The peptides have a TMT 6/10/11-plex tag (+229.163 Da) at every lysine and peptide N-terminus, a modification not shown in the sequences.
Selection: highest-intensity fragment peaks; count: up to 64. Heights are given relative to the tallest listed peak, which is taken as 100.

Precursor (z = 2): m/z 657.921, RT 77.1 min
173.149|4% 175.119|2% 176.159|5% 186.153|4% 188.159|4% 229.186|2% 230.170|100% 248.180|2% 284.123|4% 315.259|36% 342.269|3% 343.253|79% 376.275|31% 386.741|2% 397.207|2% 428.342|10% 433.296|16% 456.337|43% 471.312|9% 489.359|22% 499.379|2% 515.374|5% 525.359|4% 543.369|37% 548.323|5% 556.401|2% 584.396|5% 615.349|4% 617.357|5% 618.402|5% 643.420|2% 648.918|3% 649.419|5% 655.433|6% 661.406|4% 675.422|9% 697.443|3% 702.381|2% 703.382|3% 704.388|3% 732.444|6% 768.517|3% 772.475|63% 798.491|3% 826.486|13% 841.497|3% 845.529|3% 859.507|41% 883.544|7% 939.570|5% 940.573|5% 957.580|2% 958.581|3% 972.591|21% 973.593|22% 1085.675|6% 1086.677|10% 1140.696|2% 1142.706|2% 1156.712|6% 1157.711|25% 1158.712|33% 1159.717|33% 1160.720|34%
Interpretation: LISPGELK
Chance of being right: 99%
Other candidates: n/a
Modified residues: only the fixed ones
Formula: C55[13C]8H109N11[15N]2O16
Theoretical neutral mass: 1313.8324 Da
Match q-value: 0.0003
Peak identities: 376.275: y1 | 489.359: y2 | 618.402: y3 | 675.422: y4 | 772.475: y5 | 386.741: y5(2+) | 859.507: y6 | 972.591: y7 | 343.253: b1 | 456.337: b2 | 543.369: b3 | 697.443: b5 | 826.486: b6 | 939.570: b7 | 841.497: y6-H2O | 525.359: b3-H2O | 315.259: a1 | 428.342: a2 | 515.374: a3 | 798.491: a6 | 648.918: precursor-H2O(2+) | 284.123: internal PGE | 397.207: internal PGEL | 230.170: whole tag | 940.573: b7 13C | 973.593: y7 13C
Likely interfering peptide: IQLAIDGK (2+), giving 433.296: y2 | 471.312: b2 | 548.323: y3 | 584.396: b3 | 655.433: b4 | 661.406: y4 | 732.444: y5 | 768.517: b5 | 845.529: y6 | 883.544: b6

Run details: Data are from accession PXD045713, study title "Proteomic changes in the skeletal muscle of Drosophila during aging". The sample was prepared from Drosophila melanogaster. Sample conditions: run type: fraction series; strain: w1118; material: thorax (skeletal muscle), male; mixed conditions: age 1 week and 8 weeks; fraction: 4. Digestion protease: trypsin. Spectra were recorded on Orbitrap Fusion using HCD fragmentation.